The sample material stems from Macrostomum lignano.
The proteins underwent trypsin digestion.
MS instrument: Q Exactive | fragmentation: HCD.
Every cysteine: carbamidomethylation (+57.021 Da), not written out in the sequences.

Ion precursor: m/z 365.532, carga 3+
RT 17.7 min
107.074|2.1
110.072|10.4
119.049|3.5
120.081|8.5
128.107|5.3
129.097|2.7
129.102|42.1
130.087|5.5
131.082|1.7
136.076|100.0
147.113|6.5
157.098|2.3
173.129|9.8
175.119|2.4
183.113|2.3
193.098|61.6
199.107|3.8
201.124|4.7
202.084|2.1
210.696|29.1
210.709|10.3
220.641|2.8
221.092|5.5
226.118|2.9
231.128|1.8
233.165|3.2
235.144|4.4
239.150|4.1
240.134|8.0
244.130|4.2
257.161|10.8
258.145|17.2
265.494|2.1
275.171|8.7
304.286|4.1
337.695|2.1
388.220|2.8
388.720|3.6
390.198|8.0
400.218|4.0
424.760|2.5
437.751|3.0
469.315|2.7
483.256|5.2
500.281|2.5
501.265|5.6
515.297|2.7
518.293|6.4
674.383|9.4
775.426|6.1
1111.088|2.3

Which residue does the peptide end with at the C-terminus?
K (lysine).

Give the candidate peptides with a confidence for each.
GYVTGVKDQK
Estimated confidence: confident, 99%

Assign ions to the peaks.
y1 = 147.113; y2 = 275.171; y3 = 390.198; y4 = 518.293; y6 = 674.383; y6^2 = 337.695; y7 = 775.426; y7^2 = 388.220; y8^2 = 437.751; b2 = 221.092; y1-18 = 129.102; y1-17 = 130.087; y2-18 = 257.161; y2-17 = 258.145; y4-18 = 500.281; y4-17 = 501.265; a2 = 193.098; int(GV) = 157.098; int(VT-28) = 173.129; int(VT-18) = 183.113; int(VT) = 201.124; int(KD) = 244.130; int(GVKD) = 400.218; imm Y = 136.076

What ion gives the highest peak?
m/z 136.076 = imm Y; the immonium ion of tyrosine.

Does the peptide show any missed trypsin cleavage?
The sequence shows 1: after K7.